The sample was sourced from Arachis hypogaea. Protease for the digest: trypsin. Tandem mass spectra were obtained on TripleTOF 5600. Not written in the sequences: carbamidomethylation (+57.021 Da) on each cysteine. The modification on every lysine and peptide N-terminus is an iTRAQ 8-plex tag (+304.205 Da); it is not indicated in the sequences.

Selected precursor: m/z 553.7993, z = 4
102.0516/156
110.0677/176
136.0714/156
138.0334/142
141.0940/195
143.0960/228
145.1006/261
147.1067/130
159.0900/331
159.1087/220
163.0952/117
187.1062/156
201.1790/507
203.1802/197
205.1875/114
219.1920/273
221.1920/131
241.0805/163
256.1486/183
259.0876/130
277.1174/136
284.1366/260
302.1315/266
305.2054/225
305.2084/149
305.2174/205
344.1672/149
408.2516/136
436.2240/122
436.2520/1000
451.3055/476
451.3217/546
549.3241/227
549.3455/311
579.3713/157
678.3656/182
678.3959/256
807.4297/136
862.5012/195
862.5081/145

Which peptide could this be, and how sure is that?
MLEEESVDLPWQK, 99%

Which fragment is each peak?
451.3217 is y1, 579.3713 is y2, 862.5081 is y4, 436.2520 is b1, 549.3455 is b2, 807.4297 is b4, 408.2516 is a1, 159.0900 is W immonium

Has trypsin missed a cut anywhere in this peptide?
Missed cleavages: none.

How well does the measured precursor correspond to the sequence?
Calculated m/z 553.7999 implies an error of -1.2 ppm.

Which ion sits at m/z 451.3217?
Assignment for m/z 451.3217: y1, i.e. the last residue (K), charge 1+.

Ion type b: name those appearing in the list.
b1, b2 and b4.